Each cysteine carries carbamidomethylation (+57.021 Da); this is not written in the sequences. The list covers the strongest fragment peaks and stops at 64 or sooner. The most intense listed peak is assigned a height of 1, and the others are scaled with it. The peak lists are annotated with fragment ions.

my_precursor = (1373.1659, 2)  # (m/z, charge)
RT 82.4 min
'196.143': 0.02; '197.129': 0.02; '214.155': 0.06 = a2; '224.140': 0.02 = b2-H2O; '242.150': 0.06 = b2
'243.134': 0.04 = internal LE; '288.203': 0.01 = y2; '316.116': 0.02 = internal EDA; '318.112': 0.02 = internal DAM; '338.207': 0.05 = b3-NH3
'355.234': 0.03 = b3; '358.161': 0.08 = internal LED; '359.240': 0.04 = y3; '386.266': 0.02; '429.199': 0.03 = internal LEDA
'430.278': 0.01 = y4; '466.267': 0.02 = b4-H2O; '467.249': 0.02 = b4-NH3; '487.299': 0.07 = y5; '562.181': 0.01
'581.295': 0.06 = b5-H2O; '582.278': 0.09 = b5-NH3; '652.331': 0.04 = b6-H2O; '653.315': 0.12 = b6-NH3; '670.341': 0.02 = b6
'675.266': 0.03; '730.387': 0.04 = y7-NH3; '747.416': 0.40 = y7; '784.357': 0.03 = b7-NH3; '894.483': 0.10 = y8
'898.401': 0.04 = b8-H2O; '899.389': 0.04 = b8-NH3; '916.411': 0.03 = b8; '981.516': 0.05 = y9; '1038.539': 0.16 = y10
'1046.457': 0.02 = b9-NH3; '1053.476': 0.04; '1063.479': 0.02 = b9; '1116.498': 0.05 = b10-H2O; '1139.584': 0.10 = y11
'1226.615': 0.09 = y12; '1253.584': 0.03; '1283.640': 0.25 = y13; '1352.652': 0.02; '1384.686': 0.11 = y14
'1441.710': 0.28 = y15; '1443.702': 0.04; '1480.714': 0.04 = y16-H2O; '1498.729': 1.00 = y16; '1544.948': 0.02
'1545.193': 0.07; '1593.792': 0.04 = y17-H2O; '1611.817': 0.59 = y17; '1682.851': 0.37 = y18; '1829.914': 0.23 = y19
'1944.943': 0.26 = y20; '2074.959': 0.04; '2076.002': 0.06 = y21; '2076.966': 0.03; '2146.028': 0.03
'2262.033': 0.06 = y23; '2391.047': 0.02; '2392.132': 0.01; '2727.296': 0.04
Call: QILEDAMDFALGGTGSTGSFPYGAALR
Chance of being right: 99%
Also possible: nothing close
Theoretical neutral mass: 2744.3116 Da
Precursor mass error: +2.1 ppm
Bond coverage: 22 of 26
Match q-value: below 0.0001
Order not shown by the fragments: Q1-I2, D5-A6, P21-Y22, L26-R27

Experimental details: Recorded for this sample: organism: Treponema phagedenis; material: cell pellet. Proteolysis: trypsin. The mass spectrometer used for acquisition was Q Exactive.